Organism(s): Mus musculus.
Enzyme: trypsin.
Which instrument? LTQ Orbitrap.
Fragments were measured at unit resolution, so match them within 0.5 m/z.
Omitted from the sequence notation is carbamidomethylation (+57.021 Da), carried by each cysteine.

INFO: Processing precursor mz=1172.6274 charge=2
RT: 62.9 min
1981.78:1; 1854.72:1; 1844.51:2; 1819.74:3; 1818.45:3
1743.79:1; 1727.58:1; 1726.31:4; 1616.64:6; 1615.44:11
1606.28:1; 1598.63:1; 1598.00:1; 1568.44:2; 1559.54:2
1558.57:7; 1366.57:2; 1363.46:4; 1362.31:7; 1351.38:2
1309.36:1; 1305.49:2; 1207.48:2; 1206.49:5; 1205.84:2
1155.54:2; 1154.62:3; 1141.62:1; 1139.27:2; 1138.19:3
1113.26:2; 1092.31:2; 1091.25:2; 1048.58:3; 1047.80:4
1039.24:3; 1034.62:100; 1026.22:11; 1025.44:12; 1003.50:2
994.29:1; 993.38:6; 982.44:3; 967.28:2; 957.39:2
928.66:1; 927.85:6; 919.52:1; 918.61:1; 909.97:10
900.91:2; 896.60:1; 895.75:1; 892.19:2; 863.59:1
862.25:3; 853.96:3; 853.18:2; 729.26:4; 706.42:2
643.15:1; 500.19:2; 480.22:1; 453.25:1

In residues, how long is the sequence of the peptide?
Residues: 22.

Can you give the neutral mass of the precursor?
Take the m/z, subtract 1.00728, multiply what remains by 2, and you get 2343.240 Da.

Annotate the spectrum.
993.38 → y(9)
1206.49 → y(11)
1362.31 → y(13)
1558.57 → y(15)
1034.62 → y(20)^2
982.44 → b(9)
1039.24 → b(10)
1138.19 → b(11)
1351.38 → b(13)
1844.51 → b(18)
1981.78 → b(19)
1047.80 → b(20)^2
1025.44 → y(20)-H2O^2
1615.44 → y(16) or b(15)
994.29 → y(9) 13C
1139.27 → b(11) 13C
1207.48 → y(11) 13C
1363.46 → y(13) 13C
1559.54 → y(15) 13C

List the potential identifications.
YIPVQQGPVGVNVTYGGDHIPK(+6) 0.99

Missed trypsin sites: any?
Zero missed sites.